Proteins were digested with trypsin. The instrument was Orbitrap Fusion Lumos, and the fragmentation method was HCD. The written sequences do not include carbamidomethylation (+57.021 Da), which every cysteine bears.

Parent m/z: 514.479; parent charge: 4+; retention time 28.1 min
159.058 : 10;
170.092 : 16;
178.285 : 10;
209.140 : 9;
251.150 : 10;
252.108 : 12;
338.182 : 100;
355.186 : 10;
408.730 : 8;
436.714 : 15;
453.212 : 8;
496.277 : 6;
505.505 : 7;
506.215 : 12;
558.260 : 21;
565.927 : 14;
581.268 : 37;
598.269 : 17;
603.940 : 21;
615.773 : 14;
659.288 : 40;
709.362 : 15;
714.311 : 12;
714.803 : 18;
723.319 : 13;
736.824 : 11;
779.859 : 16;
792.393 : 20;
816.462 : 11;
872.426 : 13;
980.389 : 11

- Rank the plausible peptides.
  NMNHIQSDNEYKQDYR, 99%

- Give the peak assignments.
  [(251.150, "internal-HI"), (252.108, "internal-NH"), (338.182, "y2+"), (355.186, "y5++"), (436.714, "y6++"), (453.212, "y3+"), (558.260, "y8++"), (565.927, "y13+++"), (581.268, "y4+"), (603.940, "y14+++"), (615.773, "y9++"), (659.288, "y10++"), (709.362, "y5+"), (714.311, "y11-H2O++"), (714.803, "y11-NH3++"), (723.319, "y11++"), (779.859, "y12++"), (872.426, "y6+")]

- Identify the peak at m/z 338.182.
  At m/z 338.182 the ion is y2+, which denotes the last 2 residues (YR), charge 1+.

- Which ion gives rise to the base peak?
  What appears at m/z 338.182 is y2+, namely the last 2 residues (YR), charge 1+.

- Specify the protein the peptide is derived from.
  Nebulin (Neb, A0A571BF58), residues 2153 to 2168.

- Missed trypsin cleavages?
  Yes; the enzyme missed 1, after K12.